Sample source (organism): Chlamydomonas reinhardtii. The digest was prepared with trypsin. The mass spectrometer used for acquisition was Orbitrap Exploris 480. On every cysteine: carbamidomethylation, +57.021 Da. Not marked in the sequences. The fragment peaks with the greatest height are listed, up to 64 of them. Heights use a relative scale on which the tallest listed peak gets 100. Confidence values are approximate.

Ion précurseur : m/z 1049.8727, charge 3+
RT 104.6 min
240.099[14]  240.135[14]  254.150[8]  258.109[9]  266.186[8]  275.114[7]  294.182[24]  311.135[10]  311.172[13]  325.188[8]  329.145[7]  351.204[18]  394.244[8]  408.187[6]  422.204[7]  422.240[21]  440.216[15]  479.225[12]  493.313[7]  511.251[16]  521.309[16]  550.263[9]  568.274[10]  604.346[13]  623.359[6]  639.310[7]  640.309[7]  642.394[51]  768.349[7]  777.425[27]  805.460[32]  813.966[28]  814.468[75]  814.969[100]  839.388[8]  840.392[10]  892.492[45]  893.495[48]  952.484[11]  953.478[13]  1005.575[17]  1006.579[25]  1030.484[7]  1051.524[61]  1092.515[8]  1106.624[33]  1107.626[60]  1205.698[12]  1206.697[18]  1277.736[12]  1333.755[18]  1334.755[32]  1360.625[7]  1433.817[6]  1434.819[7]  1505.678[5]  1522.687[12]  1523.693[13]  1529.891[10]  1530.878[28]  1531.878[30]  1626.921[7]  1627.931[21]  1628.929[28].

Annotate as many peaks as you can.
642.394 is y6, 893.495 is y8 iso1, 892.492 is y8, 1106.624 is y10, 805.460 is y7, 813.966 is y16++, 294.182 is internal PPV, 422.240 is internal PPVGA, 1333.755 is y13, 351.204 is internal PPVG, 1005.575 is y9, 521.309 is internal PPVGAV, 511.251 is internal PAAAEA, 440.216 is internal PAAAE, 240.099 is b2-H2O, 240.135 is internal APA, 311.172 is internal APAA, 479.225 is b5-H2O, 1205.698 is y11, 952.484 is b10, 568.274 is b6, 311.135 is b3-H2O, 1529.891 is y15, 550.263 is b6-H2O, 258.109 is b2, 254.150 is internal PVG, 839.388 is b9, 325.188 is internal PVGA, 768.349 is b8, 1626.921 is y16, 639.310 is b7, 329.145 is b3, 408.187 is b4-H2O

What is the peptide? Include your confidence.
EQAPAAAEALGSFDYPPVGAVTLSYPLSAVR
Conf.: 0.99

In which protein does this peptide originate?
Protoporphyrinogen oxidase (Ppx1, Q9ZTA7), residues 372 to 402.

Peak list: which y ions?
y6, y7, y8, y9, y10, y11, y13, y15 and y16.

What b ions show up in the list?
b2, b3, b6, b7, b8, b9 and b10.